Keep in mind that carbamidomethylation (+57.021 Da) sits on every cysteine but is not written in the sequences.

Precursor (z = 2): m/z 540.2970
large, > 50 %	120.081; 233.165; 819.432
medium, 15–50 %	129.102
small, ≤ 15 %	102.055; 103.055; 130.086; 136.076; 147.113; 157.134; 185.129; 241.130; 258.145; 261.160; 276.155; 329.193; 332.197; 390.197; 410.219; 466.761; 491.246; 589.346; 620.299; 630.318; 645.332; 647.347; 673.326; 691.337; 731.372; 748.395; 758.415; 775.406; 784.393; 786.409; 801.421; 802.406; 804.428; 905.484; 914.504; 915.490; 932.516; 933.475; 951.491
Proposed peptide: KKAQYEANK, 90%
PTMs: none
Calculated monoisotopic mass: 1078.5771 Da
Bonds covered: 4 of 8
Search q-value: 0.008
Protein match: CREB3 regulatory factor (Crebrf, Q8CDG5)
Residues: 543-551
Precursor neutral mass: 1078.579 Da
Order not fixed by the main ion series: K2-E6
Annotated peaks: 819.432 is b7, 129.102 is y1-H2O, 261.160 is y2, 748.395 is b6, 130.086 is y1-NH3, 147.113 is y1, 802.406 is b7-NH3, 801.421 is b7-H2O, 905.484 is a8, 933.475 is b8, 410.219 is b7(2+), 951.491 is y8, 102.055 is imm. E, 731.372 is b6-NH3, 332.197 is y3, 136.076 is imm. Y

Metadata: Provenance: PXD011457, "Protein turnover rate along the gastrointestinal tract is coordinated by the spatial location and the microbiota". Species: Mus musculus. Conditions of this sample: treatment: germ-free. Digestion enzyme: trypsin. How were the ions fragmented? By HCD.